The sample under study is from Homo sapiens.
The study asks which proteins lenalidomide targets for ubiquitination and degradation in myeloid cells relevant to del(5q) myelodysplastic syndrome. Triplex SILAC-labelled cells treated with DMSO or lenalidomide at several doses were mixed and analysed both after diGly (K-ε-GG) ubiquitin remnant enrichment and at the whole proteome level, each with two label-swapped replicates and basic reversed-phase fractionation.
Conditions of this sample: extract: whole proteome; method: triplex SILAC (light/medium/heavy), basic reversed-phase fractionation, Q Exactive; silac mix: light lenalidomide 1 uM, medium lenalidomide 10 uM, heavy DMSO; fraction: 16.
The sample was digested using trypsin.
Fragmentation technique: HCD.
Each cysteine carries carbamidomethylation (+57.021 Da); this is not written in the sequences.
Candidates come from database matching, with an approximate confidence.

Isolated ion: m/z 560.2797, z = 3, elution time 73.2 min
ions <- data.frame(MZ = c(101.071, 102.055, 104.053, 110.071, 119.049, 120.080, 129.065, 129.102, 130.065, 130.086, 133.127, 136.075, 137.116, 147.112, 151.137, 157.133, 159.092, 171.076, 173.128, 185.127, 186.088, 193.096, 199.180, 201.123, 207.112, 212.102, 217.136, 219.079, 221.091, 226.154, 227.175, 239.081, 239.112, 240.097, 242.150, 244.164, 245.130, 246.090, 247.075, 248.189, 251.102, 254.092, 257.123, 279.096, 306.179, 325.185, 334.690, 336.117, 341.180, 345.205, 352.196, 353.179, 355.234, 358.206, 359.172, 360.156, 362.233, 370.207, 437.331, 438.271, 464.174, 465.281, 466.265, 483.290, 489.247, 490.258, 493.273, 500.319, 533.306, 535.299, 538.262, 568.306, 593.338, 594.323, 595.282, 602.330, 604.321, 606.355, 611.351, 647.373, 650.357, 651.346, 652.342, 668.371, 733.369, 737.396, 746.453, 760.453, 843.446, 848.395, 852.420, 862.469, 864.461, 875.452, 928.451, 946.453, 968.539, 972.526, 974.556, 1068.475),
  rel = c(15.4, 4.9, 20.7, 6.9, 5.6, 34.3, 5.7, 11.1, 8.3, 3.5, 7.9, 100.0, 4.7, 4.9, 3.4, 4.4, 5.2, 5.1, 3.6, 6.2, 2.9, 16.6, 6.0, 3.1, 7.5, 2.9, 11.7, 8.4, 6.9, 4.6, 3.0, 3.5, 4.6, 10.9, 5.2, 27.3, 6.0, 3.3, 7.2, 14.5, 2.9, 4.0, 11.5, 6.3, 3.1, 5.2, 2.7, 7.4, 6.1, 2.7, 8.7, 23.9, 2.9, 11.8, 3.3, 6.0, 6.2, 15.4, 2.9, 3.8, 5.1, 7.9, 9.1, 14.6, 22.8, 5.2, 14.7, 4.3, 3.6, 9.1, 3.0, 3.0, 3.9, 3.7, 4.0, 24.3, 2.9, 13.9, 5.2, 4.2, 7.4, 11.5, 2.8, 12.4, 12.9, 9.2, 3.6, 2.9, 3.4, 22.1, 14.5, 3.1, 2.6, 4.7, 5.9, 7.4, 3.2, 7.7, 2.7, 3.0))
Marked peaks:
y1 +K	147.112
y2 +P	244.164
y3 +N	358.206
y4 +M	489.247
y4(2+)	245.130
y5 +L	602.330
y6 +M	733.369
y7 +D	848.395
y9 +GY	1068.475
b2 +QQ	257.123
b3 +L	370.207
b4 +L	483.290
b5 +Q	611.351
b6 +G	668.371
b8 +YD	946.453
y1-18	129.102
y1-17	130.086
y2-18	226.154
y3-17	341.180
b2-18	239.112
b2-17	240.097
b3-18	352.196
b3-17	353.179
b4-18	465.281
b4-17	466.265
b5-18	593.338
b5-17	594.323
b6-18	650.357
b6-17	651.346
b8-18	928.451
a1	101.071
internal QG	186.088
internal GY-28	193.096
internal LL-28	199.180
internal NP	212.102
internal DM-28	219.079
internal GY	221.091
internal LL	227.175
internal QL	242.150
internal MN	246.090
internal DM	247.075
internal YD-28	251.102
internal YD	279.096
internal GYD	336.117
internal QLL	355.234
internal LMN	359.172
internal DML	360.156
internal QGYD	464.174
immonium M	104.053
immonium Y	136.075
Hits:
* QQLLQGYDMLMNPK (confidence 99%)
PTMs: none
Molecular formula: C73H119N19O22S2
Theoretical neutral mass: 1677.8218 Da
Share of listed intensity explained: 65%
Cleavages seen: 12 of 13
Residues the ladder does not order: none